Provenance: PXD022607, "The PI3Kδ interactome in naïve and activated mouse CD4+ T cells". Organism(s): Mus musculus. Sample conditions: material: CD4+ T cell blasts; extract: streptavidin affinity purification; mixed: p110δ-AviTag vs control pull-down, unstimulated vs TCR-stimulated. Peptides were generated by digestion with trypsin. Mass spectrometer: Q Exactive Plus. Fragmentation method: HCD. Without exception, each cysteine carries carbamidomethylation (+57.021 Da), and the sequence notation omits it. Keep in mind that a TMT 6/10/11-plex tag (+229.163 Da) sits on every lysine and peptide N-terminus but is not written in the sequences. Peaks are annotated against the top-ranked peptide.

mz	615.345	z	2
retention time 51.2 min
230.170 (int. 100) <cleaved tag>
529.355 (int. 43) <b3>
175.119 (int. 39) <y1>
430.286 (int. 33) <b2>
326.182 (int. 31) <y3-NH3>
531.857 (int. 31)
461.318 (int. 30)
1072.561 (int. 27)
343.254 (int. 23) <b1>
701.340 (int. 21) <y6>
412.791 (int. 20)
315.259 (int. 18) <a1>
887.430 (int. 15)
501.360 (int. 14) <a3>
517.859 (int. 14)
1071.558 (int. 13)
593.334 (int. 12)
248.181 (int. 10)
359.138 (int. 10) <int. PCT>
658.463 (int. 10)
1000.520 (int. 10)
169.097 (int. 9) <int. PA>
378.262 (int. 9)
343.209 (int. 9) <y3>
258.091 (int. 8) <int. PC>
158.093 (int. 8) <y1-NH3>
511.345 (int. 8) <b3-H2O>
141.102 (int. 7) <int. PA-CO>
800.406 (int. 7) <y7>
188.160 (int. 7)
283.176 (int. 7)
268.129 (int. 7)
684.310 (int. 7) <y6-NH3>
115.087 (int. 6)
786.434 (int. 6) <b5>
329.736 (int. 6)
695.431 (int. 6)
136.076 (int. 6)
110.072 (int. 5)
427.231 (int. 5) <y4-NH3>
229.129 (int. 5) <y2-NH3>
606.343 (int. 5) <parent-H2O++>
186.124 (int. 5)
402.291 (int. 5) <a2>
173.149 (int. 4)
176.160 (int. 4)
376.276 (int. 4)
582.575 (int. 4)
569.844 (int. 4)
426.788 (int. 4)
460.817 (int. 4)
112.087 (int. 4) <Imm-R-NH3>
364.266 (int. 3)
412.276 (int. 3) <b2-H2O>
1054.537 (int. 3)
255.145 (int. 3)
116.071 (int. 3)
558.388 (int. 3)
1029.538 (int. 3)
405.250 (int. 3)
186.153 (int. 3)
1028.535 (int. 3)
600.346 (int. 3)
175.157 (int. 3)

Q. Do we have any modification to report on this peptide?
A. No modification to report.

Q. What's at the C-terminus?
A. Arginine, written R.

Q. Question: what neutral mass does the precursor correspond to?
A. Taking the proton mass 1.00728 off the m/z and then multiplying by 2 gives 1228.675 Da.

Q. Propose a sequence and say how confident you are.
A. LSVPCTPAR, 99%

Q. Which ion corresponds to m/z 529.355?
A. At m/z 529.355 the ion is b3, which denotes the first 3 residues (LSV), charge 1+.